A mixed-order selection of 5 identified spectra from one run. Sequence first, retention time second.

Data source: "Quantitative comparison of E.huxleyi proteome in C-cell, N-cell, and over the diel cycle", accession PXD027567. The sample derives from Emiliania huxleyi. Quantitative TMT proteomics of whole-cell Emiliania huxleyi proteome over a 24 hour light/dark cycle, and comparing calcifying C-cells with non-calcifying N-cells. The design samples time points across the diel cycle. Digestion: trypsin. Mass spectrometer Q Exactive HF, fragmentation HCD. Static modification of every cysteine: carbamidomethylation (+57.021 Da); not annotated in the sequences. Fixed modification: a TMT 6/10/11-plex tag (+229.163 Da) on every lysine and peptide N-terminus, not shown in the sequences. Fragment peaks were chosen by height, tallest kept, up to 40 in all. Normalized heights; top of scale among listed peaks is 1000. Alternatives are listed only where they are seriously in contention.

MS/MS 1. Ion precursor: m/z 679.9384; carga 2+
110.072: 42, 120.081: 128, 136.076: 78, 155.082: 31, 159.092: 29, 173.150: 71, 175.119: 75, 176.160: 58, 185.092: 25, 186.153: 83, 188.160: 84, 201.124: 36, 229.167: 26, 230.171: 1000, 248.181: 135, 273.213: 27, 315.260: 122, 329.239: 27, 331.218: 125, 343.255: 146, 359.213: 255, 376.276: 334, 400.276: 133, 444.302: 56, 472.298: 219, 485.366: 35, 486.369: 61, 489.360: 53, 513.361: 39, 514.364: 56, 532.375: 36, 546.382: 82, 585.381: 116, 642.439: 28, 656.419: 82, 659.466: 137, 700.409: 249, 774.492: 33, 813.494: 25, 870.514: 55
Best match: ELLDLGIK
Probability correct: 0.99
Not ruled out: none found
Fragment assignments:
110.072: 42 none, 120.081: 128 none, 136.076: 78 none, 155.082: 31 none, 159.092: 29 none, 173.150: 71 none, 175.119: 75 none, 176.160: 58 none, 185.092: 25 none, 186.153: 83 none, 188.160: 84 none, 201.124: 36 none, 229.167: 26 none, 230.171: 1000 tag ion, 248.181: 135 none, 273.213: 27 none, 315.260: 122 none, 329.239: 27 none, 331.218: 125 a_1, 343.255: 146 none, 359.213: 255 b_1, 376.276: 334 y_1, 400.276: 133 none, 444.302: 56 a_2, 472.298: 219 b_2, 485.366: 35 none, 486.369: 61 none, 489.360: 53 y_2, 513.361: 39 none, 514.364: 56 none, 532.375: 36 none, 546.382: 82 y_3, 585.381: 116 b_3, 642.439: 28 y_4-NH3, 656.419: 82 none, 659.466: 137 y_4, 700.409: 249 b_4, 774.492: 33 y_5, 813.494: 25 b_5, 870.514: 55 b_6
Elution time: 184.6 minutes

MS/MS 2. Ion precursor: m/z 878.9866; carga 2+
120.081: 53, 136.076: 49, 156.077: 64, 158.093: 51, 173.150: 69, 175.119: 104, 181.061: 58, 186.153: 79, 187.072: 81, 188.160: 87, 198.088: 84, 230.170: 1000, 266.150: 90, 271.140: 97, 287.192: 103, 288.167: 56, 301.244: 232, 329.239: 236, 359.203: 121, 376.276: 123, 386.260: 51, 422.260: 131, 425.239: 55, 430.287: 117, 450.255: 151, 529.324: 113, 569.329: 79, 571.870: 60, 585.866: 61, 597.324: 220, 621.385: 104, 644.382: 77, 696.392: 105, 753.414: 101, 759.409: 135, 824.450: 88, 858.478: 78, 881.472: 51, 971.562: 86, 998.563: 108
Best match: VTVDDVLVAAGEAP(+15.99)R
Probability correct: 0.90
Not ruled out: none found
Fragment assignments:
120.081: 53 none, 136.076: 49 none, 156.077: 64 none, 158.093: 51 y_1-NH3, 173.150: 69 none, 175.119: 104 y_1, 181.061: 58 none, 186.153: 79 none, 187.072: 81 none, 188.160: 87 none, 198.088: 84 none, 230.170: 1000 tag ion, 266.150: 90 none, 271.140: 97 y_2-NH3, 287.192: 103 none, 288.167: 56 y_2, 301.244: 232 a_1, 329.239: 236 b_1, 359.203: 121 y_3, 376.276: 123 none, 386.260: 51 none, 422.260: 131 none, 425.239: 55 none, 430.287: 117 b_2, 450.255: 151 y_9^2, 529.324: 113 none, 569.329: 79 none, 571.870: 60 none, 585.866: 61 none, 597.324: 220 none, 621.385: 104 none, 644.382: 77 b_4, 696.392: 105 none, 753.414: 101 none, 759.409: 135 b_5, 824.450: 88 none, 858.478: 78 b_6, 881.472: 51 none, 971.562: 86 b_7, 998.563: 108 y_10
Elution time: 173.9 minutes

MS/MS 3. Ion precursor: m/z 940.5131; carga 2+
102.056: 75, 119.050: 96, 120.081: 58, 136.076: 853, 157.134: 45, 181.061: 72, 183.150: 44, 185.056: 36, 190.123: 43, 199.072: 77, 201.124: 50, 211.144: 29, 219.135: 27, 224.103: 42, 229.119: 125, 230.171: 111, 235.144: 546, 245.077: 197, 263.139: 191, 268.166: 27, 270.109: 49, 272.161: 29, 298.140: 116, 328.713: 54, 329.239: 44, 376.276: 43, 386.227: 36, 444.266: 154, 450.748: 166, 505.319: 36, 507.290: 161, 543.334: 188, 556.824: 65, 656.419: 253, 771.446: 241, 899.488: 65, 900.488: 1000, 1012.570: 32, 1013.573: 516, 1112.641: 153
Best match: VDVLDELVYVESAIS
Probability correct: 0.99
Not ruled out: none found
Fragment assignments:
102.056: 75 imm(E), 119.050: 96 none, 120.081: 58 none, 136.076: 853 imm(Y), 157.134: 45 none, 181.061: 72 none, 183.150: 44 none, 185.056: 36 none, 190.123: 43 none, 199.072: 77 none, 201.124: 50 y_2-H2O, 211.144: 29 none, 219.135: 27 y_2, 224.103: 42 none, 229.119: 125 int(LD), 230.171: 111 tag ion, 235.144: 546 int(VY-CO), 245.077: 197 int(DE), 263.139: 191 int(VY), 268.166: 27 none, 270.109: 49 none, 272.161: 29 y_3-H2O, 298.140: 116 none, 328.713: 54 none, 329.239: 44 b_1, 376.276: 43 none, 386.227: 36 none, 444.266: 154 b_2, 450.748: 166 none, 505.319: 36 none, 507.290: 161 none, 543.334: 188 b_3, 556.824: 65 none, 656.419: 253 b_4, 771.446: 241 b_5, 899.488: 65 none, 900.488: 1000 b_6, 1012.570: 32 none, 1013.573: 516 b_7, 1112.641: 153 b_8
Elution time: 256.5 minutes

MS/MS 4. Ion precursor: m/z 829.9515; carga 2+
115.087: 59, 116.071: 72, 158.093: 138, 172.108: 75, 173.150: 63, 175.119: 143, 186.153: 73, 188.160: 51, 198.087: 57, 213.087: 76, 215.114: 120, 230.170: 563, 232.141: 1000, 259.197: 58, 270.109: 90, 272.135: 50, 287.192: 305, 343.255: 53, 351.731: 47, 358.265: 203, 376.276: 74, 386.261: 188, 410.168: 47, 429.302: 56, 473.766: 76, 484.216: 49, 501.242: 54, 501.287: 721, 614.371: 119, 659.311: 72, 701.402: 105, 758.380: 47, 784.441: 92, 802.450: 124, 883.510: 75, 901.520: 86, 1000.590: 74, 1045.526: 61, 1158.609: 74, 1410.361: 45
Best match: GVDLSTVVGTGPDGR
Probability correct: 0.99
Not ruled out: none found
Fragment assignments:
115.087: 59 none, 116.071: 72 none, 158.093: 138 y_1-NH3, 172.108: 75 none, 173.150: 63 none, 175.119: 143 y_1, 186.153: 73 none, 188.160: 51 none, 198.087: 57 none, 213.087: 76 int(PD), 215.114: 120 y_2-NH3, 230.170: 563 tag ion, 232.141: 1000 y_2, 259.197: 58 a_1, 270.109: 90 int(GPD), 272.135: 50 none, 287.192: 305 b_1, 343.255: 53 none, 351.731: 47 none, 358.265: 203 a_2, 376.276: 74 none, 386.261: 188 b_2, 410.168: 47 none, 429.302: 56 none, 473.766: 76 none, 484.216: 49 y_5-NH3, 501.242: 54 y_5, 501.287: 721 b_3, 614.371: 119 b_4, 659.311: 72 y_7, 701.402: 105 b_5, 758.380: 47 y_8, 784.441: 92 b_6-H2O, 802.450: 124 b_6, 883.510: 75 b_7-H2O, 901.520: 86 b_7, 1000.590: 74 b_8, 1045.526: 61 y_11, 1158.609: 74 y_12, 1410.361: 45 none
Elution time: 137.2 minutes

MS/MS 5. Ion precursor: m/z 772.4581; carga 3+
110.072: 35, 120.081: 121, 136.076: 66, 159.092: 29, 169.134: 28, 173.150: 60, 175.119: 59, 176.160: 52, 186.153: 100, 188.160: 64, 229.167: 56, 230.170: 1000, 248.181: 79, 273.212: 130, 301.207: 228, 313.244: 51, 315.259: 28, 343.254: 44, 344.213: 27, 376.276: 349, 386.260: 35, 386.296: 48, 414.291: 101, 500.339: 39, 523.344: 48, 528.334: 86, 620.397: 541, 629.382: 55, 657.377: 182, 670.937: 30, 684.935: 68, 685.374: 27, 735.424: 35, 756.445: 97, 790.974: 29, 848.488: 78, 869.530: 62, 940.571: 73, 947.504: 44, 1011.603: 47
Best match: ALNEVLAAKPDDPFK
Probability correct: 0.99
Not ruled out: none found
Fragment assignments:
110.072: 35 none, 120.081: 121 imm(F), 136.076: 66 none, 159.092: 29 none, 169.134: 28 none, 173.150: 60 none, 175.119: 59 none, 176.160: 52 none, 186.153: 100 none, 188.160: 64 none, 229.167: 56 none, 230.170: 1000 tag ion, 248.181: 79 none, 273.212: 130 a_1, 301.207: 228 b_1, 313.244: 51 none, 315.259: 28 none, 343.254: 44 none, 344.213: 27 none, 376.276: 349 y_1, 386.260: 35 none, 386.296: 48 a_2, 414.291: 101 b_2, 500.339: 39 a_3, 523.344: 48 y_2, 528.334: 86 b_3, 620.397: 541 y_3, 629.382: 55 a_4, 657.377: 182 b_4, 670.937: 30 none, 684.935: 68 b_9^2, 685.374: 27 int(KPDD), 735.424: 35 y_4, 756.445: 97 b_5, 790.974: 29 b_11^2, 848.488: 78 b_12^2, 869.530: 62 b_6, 940.571: 73 b_7, 947.504: 44 y_6, 1011.603: 47 b_8
Elution time: 182.9 minutes